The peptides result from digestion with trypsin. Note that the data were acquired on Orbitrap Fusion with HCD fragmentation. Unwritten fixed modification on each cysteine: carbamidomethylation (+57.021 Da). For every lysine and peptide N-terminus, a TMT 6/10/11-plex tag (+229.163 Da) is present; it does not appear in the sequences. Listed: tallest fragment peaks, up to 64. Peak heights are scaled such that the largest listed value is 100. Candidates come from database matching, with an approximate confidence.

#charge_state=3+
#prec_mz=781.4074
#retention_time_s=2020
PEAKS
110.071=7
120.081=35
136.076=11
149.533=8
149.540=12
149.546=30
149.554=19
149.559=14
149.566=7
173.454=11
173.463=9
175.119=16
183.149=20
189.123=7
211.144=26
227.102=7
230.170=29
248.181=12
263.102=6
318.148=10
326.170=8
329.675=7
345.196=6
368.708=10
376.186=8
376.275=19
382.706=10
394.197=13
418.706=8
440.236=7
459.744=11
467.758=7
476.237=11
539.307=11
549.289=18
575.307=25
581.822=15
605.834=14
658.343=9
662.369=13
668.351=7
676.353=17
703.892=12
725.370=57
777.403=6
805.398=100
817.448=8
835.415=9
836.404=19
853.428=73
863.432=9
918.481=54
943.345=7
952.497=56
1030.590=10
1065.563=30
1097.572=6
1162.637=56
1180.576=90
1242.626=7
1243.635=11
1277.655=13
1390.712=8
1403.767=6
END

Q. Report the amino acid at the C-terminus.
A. Arginine (R)

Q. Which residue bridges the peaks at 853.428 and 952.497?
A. Gap 99.069: valine (V), residue mass 99.068.

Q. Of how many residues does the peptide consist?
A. 18 residues.

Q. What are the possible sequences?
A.
  DMVTELFDPLVQGEVQHR, 0.99

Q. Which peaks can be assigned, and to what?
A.
Imm-H	110.071
Imm-F	120.081
y1	175.119
internal PL-CO	183.149
internal PL	211.144
tag ion	230.170
internal FD	263.102
internal DPL	326.170
b1	345.196
internal LFD	376.186
y7-NH3++	418.706
y3	440.236
b2	476.237
y4	539.307
b3	575.307
y10++	581.822
b4-H2O	658.343
y5	668.351
b4	676.353
y6	725.370
a5	777.403
b5	805.398
y7-H2O	835.415
y7-NH3	836.404
y7	853.428
b6	918.481
y8	952.497
y10	1162.637
b8	1180.576
y11	1277.655
b10	1390.712

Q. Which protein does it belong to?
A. EKC/KEOPS complex subunit GON7 (GON7, Q9BXV9), residues 42 to 59.

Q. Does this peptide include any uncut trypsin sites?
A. There are none.